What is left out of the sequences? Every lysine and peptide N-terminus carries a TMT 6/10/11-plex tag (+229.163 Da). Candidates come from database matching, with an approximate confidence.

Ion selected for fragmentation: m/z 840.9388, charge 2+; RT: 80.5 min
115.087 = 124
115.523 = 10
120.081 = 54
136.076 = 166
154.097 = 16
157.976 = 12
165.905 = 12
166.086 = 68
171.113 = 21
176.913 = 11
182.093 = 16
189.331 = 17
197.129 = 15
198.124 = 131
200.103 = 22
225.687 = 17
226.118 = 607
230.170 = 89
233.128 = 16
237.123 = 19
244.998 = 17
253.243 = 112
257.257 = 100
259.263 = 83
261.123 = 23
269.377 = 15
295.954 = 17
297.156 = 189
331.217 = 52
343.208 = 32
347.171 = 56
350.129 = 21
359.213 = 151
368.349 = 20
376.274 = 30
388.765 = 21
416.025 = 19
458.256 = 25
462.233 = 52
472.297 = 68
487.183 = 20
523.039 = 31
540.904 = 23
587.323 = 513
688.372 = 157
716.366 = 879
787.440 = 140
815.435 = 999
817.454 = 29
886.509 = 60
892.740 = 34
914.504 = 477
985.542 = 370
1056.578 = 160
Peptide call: ELDEVVAAYPQAF - 99%
Error: +1.3 ppm
Matched intensity: 86%
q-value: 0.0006
Measured neutral mass: 1679.863 Da
Cleavage: one end was not made by the enzyme
Order not fixed by the main ion series: P10-Q11
Marked peaks:
115.087 = 124 [?]
115.523 = 10 [?]
120.081 = 54 [immonium F]
136.076 = 166 [immonium Y]
154.097 = 16 [?]
157.976 = 12 [?]
165.905 = 12 [?]
166.086 = 68 [y1]
171.113 = 21 [int. VA]
176.913 = 11 [?]
182.093 = 16 [?]
189.331 = 17 [?]
197.129 = 15 [?]
198.124 = 131 [int. PQ-CO]
200.103 = 22 [int. QA]
225.687 = 17 [?]
226.118 = 607 [int. PQ]
230.170 = 89 [cleaved tag]
233.128 = 16 [int. YP-CO]
237.123 = 19 [y2]
244.998 = 17 [?]
253.243 = 112 [?]
257.257 = 100 [?]
259.263 = 83 [?]
261.123 = 23 [int. YP]
269.377 = 15 [?]
295.954 = 17 [?]
297.156 = 189 [int. PQA]
331.217 = 52 [a1]
343.208 = 32 [?]
347.171 = 56 [y3-H2O]
350.129 = 21 [?]
359.213 = 151 [b1]
368.349 = 20 [?]
376.274 = 30 [?]
388.765 = 21 [?]
416.025 = 19 [?]
458.256 = 25 [?]
462.233 = 52 [y4]
472.297 = 68 [b2]
487.183 = 20 [?]
523.039 = 31 [?]
540.904 = 23 [?]
587.323 = 513 [b3]
688.372 = 157 [a4]
716.366 = 879 [b4]
787.440 = 140 [a5]
815.435 = 999 [b5]
817.454 = 29 [?]
886.509 = 60 [a6]
892.740 = 34 [?]
914.504 = 477 [b6]
985.542 = 370 [b7]
1056.578 = 160 [b8]

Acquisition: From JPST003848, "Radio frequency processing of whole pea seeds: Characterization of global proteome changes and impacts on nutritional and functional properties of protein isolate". Source species: Lathyrus oleraceus subsp. oleraceus. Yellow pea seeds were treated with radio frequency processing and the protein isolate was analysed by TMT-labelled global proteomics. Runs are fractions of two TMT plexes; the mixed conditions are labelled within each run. The sample: material: seed protein isolate. The peptides come from proteins digested with trypsin. Instrument for these spectra: Q Exactive.